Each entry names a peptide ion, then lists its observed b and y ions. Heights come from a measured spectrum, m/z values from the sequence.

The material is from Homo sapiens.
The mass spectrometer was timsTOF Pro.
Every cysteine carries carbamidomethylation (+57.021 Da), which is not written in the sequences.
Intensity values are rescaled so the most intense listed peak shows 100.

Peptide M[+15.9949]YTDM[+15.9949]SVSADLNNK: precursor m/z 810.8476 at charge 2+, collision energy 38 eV
261.16	32	y2
311.11	53	b2
375.20	28	y3
412.15	61	b3
488.28	100	y4
527.18	37	b4
603.31	31	y5
674.22	50	b5
674.35	36	y6
761.25	18	b6
761.38	41	y7
860.32	13	b7
860.45	26	y8
947.48	36	y9
1018.39	23	b9
1094.51	23	y10
1133.41	28	b10
1209.54	37	y11
1310.59	34	y12

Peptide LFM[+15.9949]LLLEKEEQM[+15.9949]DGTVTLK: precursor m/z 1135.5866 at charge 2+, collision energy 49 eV
361.24	97	y3
408.20	100	b3
460.31	86	y4
521.28	78	b4
561.36	35	y5
618.38	76	y6
634.36	74	b5
733.41	45	y7
747.45	56	b6
880.44	67	y8
1008.50	13	y9
1133.63	27	b9
1137.55	29	y10
1262.67	71	b10
1394.68	51	y12
1523.73	31	y13

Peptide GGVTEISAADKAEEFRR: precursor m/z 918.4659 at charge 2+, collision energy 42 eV
315.17	100	b4
444.21	96	b5
807.41	61	y6
901.43	15	b10
935.51	42	y7
1229.60	55	b13
1358.64	36	b14

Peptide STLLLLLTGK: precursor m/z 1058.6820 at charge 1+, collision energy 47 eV
302.17	92	b3
415.26	54	b4
418.27	41	y4
528.34	47	b5
531.35	53	y5
641.42	100	b6
644.43	39	y6
754.51	58	b7
757.52	57	y7
855.55	28	b8
870.60	36	y8

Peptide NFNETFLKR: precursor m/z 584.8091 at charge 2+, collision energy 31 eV
262.12	62	b2
303.21	71	y2
376.16	79	b3
416.30	28	y3
563.37	33	y4
606.25	50	b5
664.41	76	y5
753.32	23	b6
793.46	62	y6
907.50	100	y7
994.50	42	b8
1054.57	29	y8

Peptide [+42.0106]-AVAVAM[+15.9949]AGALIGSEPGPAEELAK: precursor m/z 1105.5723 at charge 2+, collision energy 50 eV
213.12	53	b2
284.16	39	b3
331.23	32	y3
383.23	52	b4
454.27	100	b5
460.28	30	y4
589.32	29	y5
601.30	68	b6
672.34	71	b7
729.36	47	b8
757.41	6	y7
800.40	68	b9
814.43	6	y8
911.48	59	y9
913.48	41	b10
1026.57	28	b11
1040.53	16	y10
1083.59	41	b12
1127.56	18	y11
1184.58	36	y12
1297.66	29	y13
1299.66	26	b14
1410.75	16	y14
1481.78	13	y15

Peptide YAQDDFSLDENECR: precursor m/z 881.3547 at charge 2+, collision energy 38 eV
235.11	25	b2
335.15	30	y2
363.17	64	b3
464.19	58	y3
478.19	100	b4
578.24	43	y4
593.22	74	b5
707.28	13	y5
740.29	30	b6
822.30	43	y6
827.32	32	b7
935.39	55	y7
1022.42	43	y8
1055.43	29	b9
1169.49	27	y9
1284.52	12	y10
1298.52	18	b11
1399.54	11	y11
1527.60	27	y12

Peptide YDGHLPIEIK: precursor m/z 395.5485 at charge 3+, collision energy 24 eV
260.20	41	y2
336.12	34	b3
342.16	100	b6^2+
389.24	66	y3
425.26	92	y7^2+
473.18	87	b4
502.32	27	y4
511.29	84	y9^2+
586.26	47	b5
599.38	62	y5
712.46	33	y6

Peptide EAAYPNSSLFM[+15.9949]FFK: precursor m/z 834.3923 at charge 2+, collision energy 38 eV
272.12	100	b3
435.19	52	b4
441.25	54	y3
532.24	45	b5
588.29	22	y4
646.28	24	b6
735.35	51	y5
848.44	19	y6
933.43	66	b9
1022.50	32	y8
1136.54	35	y9
1233.60	59	y10

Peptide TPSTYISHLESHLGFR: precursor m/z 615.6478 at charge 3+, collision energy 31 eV
322.19	19	y2
358.70	30	y6^2+
379.21	26	y3
387.19	16	b4
423.22	54	y7^2+
444.22	29	b8^2+
479.76	25	y8^2+
492.29	30	y4
500.76	33	b9^2+
548.29	77	y9^2+
550.25	4	b5
565.28	22	b10^2+
591.80	38	y10^2+
608.80	31	b11^2+
629.35	50	y5
648.35	43	y11^2+
663.33	22	b6
716.38	23	y6
729.88	53	y12^2+
750.37	13	b7
780.40	19	y13^2+
823.92	100	y14^2+
845.43	17	y7
872.44	21	y15^2+
958.51	17	y8
1095.57	15	y9
1129.55	4	b10
1182.60	13	y10
1295.69	9	y11

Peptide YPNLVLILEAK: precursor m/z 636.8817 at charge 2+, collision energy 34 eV
347.19	75	y3
488.25	13	b4
573.36	100	y5
587.32	13	b5
686.44	95	y6
700.40	14	b6
785.51	48	y7
813.49	58	b7
898.60	34	y8
1012.64	33	y9
1055.61	62	b9

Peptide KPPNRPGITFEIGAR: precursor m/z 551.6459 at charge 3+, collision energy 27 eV
246.16	29	y2
416.26	24	y4
481.28	43	b9^2+
545.30	23	y5
619.34	9	b11^2+
665.86	36	y12^2+
675.88	10	b12^2+
692.37	17	y6
704.39	21	b13^2+
714.39	100	y13^2+
739.91	21	b14^2+
762.92	68	y14^2+
793.42	5	y7
1060.58	5	y10